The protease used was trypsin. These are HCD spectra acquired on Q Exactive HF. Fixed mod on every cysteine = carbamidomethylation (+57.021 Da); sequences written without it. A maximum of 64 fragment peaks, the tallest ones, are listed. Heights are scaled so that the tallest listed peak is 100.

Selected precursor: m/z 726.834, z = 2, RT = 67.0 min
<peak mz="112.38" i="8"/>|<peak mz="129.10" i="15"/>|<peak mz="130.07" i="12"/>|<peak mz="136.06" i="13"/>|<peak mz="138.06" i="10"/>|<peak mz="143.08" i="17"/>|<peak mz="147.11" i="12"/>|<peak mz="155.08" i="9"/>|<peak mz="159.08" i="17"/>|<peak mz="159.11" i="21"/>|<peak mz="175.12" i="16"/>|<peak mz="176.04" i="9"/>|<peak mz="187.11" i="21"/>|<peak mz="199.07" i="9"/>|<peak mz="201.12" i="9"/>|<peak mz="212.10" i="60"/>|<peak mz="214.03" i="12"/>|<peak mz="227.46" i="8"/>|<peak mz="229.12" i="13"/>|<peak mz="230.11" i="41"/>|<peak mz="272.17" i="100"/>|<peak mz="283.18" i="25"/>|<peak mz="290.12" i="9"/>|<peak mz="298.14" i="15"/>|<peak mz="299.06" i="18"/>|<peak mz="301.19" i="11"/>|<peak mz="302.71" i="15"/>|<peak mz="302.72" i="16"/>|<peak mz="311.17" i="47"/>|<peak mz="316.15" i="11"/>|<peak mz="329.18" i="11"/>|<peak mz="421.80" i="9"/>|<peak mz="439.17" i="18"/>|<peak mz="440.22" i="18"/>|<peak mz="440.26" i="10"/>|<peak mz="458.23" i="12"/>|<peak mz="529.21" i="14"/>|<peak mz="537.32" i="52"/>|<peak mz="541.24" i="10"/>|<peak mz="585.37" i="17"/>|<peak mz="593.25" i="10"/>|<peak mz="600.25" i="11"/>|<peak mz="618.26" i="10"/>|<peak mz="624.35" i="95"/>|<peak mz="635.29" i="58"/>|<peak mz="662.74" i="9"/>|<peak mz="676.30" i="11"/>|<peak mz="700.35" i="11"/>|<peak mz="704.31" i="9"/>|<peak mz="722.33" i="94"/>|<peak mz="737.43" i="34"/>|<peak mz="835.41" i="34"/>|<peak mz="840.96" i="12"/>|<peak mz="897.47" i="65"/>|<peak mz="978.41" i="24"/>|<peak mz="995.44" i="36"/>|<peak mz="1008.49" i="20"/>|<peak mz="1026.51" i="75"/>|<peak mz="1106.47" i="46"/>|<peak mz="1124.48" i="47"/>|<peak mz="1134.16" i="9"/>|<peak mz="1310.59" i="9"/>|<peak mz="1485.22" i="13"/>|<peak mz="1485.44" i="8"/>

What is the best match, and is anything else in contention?
AASVECISPVS[Phospho]PR
Posterior probability: 99%
Could also be: -

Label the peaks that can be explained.
m/z 175.12: y1
m/z 272.17: y2
m/z 439.17: y3
m/z 635.29: y5
m/z 722.33: y6
m/z 835.41: y7
m/z 995.44: y8
m/z 1124.48: y9
m/z 1310.59: y11
m/z 143.08: b2
m/z 230.11: b3
m/z 329.18: b4
m/z 458.23: b5
m/z 618.26: b6
m/z 440.26: y4-H3PO4
m/z 537.32: y5-H3PO4
m/z 624.35: y6-H3PO4
m/z 704.31: y6-H2O
m/z 737.43: y7-H3PO4
m/z 897.47: y8-H3PO4
m/z 978.41: y8-NH3
m/z 1026.51: y9-H3PO4
m/z 1106.47: y9-H2O
m/z 212.10: b3-H2O
m/z 311.17: b4-H2O
m/z 440.22: b5-H2O
m/z 600.25: b6-H2O
m/z 301.19: a4
m/z 159.08: int(AS)
m/z 159.11: int(SV-CO)
m/z 187.11: int(SV)
m/z 201.12: int(IS)
m/z 229.12: int(VE)
m/z 298.14: int(SVE-H2O)
m/z 316.15: int(SVE)

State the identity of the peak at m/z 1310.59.
m/z 1310.59 represents y11, namely the last 11 residues (SVECISPVSPR), charge 1+.

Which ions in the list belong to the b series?
b2, b3, b4, b5 and b6.

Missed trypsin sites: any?
The peptide contains none.